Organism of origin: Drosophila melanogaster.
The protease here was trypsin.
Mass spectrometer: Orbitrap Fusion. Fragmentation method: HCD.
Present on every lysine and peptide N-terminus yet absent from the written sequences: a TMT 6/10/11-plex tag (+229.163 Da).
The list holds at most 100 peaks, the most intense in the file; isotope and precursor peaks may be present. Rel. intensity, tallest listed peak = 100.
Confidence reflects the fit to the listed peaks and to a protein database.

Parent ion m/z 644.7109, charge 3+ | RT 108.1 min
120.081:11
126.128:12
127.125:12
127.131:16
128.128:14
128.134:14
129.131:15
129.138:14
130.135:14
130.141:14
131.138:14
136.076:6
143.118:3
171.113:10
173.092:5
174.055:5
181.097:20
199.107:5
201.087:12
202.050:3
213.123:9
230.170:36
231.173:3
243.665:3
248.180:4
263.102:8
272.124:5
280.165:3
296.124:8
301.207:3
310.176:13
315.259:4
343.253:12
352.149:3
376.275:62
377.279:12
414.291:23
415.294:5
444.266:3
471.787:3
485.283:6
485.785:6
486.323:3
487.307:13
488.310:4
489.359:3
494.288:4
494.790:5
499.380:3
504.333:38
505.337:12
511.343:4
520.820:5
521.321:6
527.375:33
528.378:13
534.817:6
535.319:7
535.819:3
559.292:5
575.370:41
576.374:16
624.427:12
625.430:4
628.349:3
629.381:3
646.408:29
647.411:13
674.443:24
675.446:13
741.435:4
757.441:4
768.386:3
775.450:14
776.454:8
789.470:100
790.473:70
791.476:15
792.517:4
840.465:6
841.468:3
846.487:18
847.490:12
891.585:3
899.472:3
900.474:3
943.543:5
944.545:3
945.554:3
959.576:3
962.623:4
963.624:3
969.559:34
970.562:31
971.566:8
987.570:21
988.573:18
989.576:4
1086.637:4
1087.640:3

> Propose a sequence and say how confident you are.
* LAIFDPTVAEAAQK - 99%

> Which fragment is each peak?
376.28 (y1), 504.33 (y2), 575.37 (y3), 646.41 (y4), 775.45 (y5), 846.49 (y6), 945.55 (y7), 343.25 (b1), 414.29 (b2), 527.38 (b3), 674.44 (b4), 789.47 (b5), 987.57 (b7), 1086.64 (b8), 486.32 (y2-H2O), 487.31 (y2-NH3), 629.38 (y4-NH3), 757.44 (y5-H2O), 969.56 (b7-H2O), 315.26 (a1), 499.38 (a3), 959.58 (a7), 143.12 (int(VA-CO)), 171.11 (int(VA)), 173.09 (int(AE-CO)), 181.10 (int(PT-H2O)), 199.11 (int(PT)), 201.09 (int(AE)), 263.10 (int(FD)), 272.12 (int(AEA)), 120.08 (Imm-F), 230.17 (intact tag), 126.13 (reporter), 127.13 (reporter), 127.13 (reporter), 128.13 (reporter), 128.13 (reporter), 129.13 (reporter), 129.14 (reporter), 130.14 (reporter), 130.14 (reporter), 131.14 (reporter), 231.17 (intact tag M+1), 377.28 (y1 M+1), 415.29 (b2 M+1), 488.31 (y2-NH3 M+1), 505.34 (y2 M+1), 528.38 (b3 M+1), 576.37 (y3 M+1), 647.41 (y4 M+1), 675.45 (b4 M+1), 776.45 (y5 M+1), 790.47 (b5 M+1), 791.48 (b5 M+2), 847.49 (y6 M+1), 970.56 (b7-H2O M+1), 971.57 (b7-H2O M+2), 988.57 (b7 M+1), 989.58 (b7 M+2), 1087.64 (b8 M+1)

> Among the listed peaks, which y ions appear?
y1, y2, y3, y4, y5, y6 and y7.

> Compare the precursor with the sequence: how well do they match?
Since the calculated m/z is 644.7117, the error works out to -1.3 ppm.